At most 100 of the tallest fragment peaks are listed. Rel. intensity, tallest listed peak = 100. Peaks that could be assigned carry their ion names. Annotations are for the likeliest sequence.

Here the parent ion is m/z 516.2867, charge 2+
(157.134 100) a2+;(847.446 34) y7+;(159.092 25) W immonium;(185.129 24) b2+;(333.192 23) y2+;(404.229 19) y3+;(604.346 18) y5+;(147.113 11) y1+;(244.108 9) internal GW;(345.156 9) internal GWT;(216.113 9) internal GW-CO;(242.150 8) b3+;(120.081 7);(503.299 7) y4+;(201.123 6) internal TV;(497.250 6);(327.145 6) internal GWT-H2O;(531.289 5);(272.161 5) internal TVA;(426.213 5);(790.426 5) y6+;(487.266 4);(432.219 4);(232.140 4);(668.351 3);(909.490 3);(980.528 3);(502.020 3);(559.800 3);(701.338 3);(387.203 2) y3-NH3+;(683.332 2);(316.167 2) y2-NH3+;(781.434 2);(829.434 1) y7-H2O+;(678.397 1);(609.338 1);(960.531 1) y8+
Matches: {"ALGWTVAWK": "99%"}
PTMs: none; Theoretical neutral mass: 1030.5600 Da; Bond coverage: 8 of 8; From protein: Streptavidin (P22629); Organism: Streptomyces avidinii; Precursor neutral mass: 1030.559 Da; Peptide ends: one end was not made by the enzyme

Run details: Sample source (organism): Homo sapiens. The sample: strain: MDA-MB-231; material: cell lysate; extract: RNA pull-down with biotinylated antisense probe, on-bead tryptic digest. Digestion of the proteins employed trypsin. Run on Orbitrap Exploris 480, fragmented with HCD.